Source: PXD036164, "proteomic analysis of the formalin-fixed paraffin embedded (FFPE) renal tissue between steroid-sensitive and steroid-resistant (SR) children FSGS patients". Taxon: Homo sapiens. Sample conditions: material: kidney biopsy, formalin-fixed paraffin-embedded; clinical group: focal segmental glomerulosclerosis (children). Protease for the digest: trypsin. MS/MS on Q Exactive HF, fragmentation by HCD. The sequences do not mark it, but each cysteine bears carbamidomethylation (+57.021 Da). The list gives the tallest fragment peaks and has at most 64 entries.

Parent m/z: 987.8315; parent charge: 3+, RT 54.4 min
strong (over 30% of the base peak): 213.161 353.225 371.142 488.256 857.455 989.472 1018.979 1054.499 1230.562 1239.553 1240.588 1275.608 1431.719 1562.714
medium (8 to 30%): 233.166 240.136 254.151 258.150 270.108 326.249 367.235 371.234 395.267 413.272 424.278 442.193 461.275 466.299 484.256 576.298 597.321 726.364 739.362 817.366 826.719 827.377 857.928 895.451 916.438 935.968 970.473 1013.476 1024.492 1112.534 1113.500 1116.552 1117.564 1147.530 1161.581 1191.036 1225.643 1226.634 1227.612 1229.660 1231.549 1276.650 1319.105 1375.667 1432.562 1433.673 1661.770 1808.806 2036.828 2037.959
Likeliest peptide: VIISAPSADAPMFVMGVNHEK(fo)YDNSLK
How sure: 0.90
Runners-up: -
Mods: formylation on K21
Chemical formula: C131H205N33O41S2
Precursor error: +10.6 ppm
Matched intensity: 41%
Cleavages seen: 18 of 26
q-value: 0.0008
Protein: Glyceraldehyde-3-phosphate dehydrogenase (GAPDH, P04406)
Location: 119-145
Species: Homo sapiens
Residues the ladder does not order: A8-D9, M12-F13, M15-V17, N18-H19, N24-K27
Interpreted peaks:
461.275	y(4)
576.298	y(5)
739.362	y(6)
895.451	y(7)
1024.492	y(8)
1275.608	y(10)
1562.714	y(13)
1661.770	y(14)
970.473	y(16)(2+)
1018.979	y(17)(2+)
1054.499	y(18)(2+)
1147.530	y(20)(2+)
1191.036	y(21)(2+)
1239.553	y(22)(2+)
1431.719	y(26)(2+)
213.161	b(2)
326.249	b(3)
413.272	b(4)
1230.562	y(22)-H2O(2+)
395.267	b(4)-H2O
466.299	b(5)-H2O
442.193	int. PSADA